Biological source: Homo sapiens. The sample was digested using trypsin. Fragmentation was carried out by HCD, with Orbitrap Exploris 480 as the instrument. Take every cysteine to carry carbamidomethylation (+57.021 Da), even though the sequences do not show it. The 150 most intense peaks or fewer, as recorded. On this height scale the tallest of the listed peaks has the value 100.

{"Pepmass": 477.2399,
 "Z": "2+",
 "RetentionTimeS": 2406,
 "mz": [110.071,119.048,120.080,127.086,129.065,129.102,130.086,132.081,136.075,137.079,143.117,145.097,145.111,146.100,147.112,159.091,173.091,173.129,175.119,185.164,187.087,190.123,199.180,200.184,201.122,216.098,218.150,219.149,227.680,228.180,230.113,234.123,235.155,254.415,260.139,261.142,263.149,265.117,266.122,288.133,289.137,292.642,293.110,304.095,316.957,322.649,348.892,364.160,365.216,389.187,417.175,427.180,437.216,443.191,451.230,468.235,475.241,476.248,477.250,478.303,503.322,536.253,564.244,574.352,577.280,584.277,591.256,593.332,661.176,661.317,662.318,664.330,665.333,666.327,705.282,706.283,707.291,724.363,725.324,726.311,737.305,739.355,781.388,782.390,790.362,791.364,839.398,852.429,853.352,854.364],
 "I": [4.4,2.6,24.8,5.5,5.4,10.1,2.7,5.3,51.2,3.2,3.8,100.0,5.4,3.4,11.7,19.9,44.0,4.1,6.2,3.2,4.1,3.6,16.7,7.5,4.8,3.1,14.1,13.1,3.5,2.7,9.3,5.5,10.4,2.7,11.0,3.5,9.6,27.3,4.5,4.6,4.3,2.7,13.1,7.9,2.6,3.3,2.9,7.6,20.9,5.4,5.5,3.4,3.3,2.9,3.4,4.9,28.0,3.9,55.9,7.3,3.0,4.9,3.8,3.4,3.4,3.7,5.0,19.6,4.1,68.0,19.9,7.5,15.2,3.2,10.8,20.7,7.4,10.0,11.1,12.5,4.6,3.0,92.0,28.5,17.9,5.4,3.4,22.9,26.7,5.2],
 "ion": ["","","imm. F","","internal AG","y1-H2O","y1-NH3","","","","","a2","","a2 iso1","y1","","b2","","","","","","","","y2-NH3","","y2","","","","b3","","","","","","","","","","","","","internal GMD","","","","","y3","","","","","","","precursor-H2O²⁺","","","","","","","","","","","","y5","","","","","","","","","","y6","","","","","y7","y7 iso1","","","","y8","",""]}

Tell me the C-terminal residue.
The residue is lysine (K).

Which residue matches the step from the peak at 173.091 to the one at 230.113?
Difference 57.022, in line with glycine (G) (residue mass 57.021).

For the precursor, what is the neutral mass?
952.465 Da; that is (m/z − 1.00728) times 2.

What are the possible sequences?
TAGMDIFAK, probability 99%

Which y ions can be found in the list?
y1, y2, y3, y5, y6, y7 and y8.